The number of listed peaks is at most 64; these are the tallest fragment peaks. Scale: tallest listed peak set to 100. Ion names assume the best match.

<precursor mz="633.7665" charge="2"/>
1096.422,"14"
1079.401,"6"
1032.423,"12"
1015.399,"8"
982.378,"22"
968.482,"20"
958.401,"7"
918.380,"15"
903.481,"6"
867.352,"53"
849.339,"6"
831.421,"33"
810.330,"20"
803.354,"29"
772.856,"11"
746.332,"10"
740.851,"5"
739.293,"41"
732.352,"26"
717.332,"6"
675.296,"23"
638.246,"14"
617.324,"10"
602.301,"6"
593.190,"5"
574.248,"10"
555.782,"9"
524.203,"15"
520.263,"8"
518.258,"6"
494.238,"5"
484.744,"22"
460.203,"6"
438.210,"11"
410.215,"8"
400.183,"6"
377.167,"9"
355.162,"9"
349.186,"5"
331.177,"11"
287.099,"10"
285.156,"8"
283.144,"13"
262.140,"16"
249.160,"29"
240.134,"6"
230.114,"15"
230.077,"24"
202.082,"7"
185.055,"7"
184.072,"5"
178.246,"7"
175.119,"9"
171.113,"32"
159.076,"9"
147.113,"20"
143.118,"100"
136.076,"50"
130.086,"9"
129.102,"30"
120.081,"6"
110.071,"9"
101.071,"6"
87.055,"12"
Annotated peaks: 147.113: y1 +K, 262.140: y2 +D, 377.167: y3 +D, 524.203: y4 +M(+15.99), 638.246: y5 +N, 739.293: y6 +T, 810.330: y7 +A, 867.352: y8 +G, 982.378: y9 +D, 1096.422: y10 +N, 171.113: b2 +GL, 285.156: b3 +N, 400.183: b4 +D, 129.102: y1-18, 130.086: y1-17, 460.203: y4-64, 574.248: y5-64, 675.296: y6-64, 746.332: y7-64, 803.354: y8-64, 849.339: y8-18, 918.380: y9-64, 1032.423: y10-64, 1079.401: y10-17, 143.118: a2, 230.114: internal GAT, 287.099: internal NDG, 87.055: immonium N
Best candidate: GLNDGATNM(+15.99)DDK - 99%
Modified residues: oxidation on M9
Formula: C48H79N15O23S
Monoisotopic mass: 1265.5194 Da
Matched intensity: 57%
Bond coverage: 10 of 11
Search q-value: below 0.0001

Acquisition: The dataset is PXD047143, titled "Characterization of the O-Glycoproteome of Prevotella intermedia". Sample origin: Prevotella intermedia ATCC 25611 = DSM 20706. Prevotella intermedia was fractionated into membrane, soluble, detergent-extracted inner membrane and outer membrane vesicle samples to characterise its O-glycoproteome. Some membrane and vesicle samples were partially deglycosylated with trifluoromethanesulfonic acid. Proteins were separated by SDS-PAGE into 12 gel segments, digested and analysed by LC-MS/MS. Sample conditions: strain: ATCC 25611. Proteins were digested with trypsin. The experiment used Orbitrap Fusion Lumos as its mass spectrometer.